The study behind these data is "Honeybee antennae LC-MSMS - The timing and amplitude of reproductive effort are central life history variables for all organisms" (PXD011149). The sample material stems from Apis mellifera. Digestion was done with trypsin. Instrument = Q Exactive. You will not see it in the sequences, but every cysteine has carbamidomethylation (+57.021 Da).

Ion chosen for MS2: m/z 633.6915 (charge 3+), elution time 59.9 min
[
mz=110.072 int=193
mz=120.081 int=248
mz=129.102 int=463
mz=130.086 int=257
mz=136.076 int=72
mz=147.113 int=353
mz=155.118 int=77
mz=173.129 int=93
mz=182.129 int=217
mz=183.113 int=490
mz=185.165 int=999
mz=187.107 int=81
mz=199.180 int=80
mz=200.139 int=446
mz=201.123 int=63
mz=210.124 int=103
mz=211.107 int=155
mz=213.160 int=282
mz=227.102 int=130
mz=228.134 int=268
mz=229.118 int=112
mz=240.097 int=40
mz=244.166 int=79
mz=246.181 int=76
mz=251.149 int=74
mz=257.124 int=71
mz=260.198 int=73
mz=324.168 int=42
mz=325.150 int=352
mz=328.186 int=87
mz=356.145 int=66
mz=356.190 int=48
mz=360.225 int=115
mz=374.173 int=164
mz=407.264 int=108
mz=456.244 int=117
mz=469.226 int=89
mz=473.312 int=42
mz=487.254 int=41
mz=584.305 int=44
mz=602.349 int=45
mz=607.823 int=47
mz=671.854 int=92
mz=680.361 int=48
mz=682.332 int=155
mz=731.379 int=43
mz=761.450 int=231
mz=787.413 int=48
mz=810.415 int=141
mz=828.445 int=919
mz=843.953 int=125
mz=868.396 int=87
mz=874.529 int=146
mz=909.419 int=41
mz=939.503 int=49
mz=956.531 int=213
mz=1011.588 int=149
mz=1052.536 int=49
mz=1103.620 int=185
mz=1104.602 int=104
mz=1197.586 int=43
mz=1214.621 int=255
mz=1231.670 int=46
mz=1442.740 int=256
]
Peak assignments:
| m/z | ion |
|---|---|
| 147.11 | y1 +K |
| 246.18 | y2 +V |
| 360.23 | y3 +N |
| 473.31 | y4 +I |
| 602.35 | y5 +E |
| 731.38 | y6 +E |
| 828.45 | y7 +P |
| 956.53 | y8 +K |
| 1103.62 | y9 +F |
| 1231.67 | y10 +Q |
| 680.36 | y11++ +Q |
| 787.41 | y13++ +DV |
| 843.95 | y14++ +L |
| 213.16 | b2 +VI |
| 129.10 | y1-H2O |
| 130.09 | y1-NH3 |
| 939.50 | y8-NH3 |
| 1214.62 | y10-NH3 |
| 607.82 | y10-NH3++ |
| 671.85 | y11-NH3++ |
| 185.17 | a2 |
| 200.14 | int(VQ-CO) |
| 201.12 | int(LD-CO) |
| 227.10 | int(PE) |
| 228.13 | int(VQ) |
| 229.12 | int(LD) |
| 257.12 | int(QQ) |
| 328.19 | int(LDV) |
| 356.15 | int(PEE) |
| 356.19 | int(VQQ) |
| 456.24 | int(LDVQ) |
| 469.23 | int(PEEI) |
| 120.08 | F immonium |
Putative peptide: VILDVQQFKPEEINVK - 99%
PTMs: none; Calculated monoisotopic mass: 1898.0513 Da; Matched intensity: 62%; Cleavages seen: 13 of 15; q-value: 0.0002; Protein: Uncharacterized protein LOC410087 (LOC410087, A0A7M7L0R4); Neutral mass: 1898.053 Da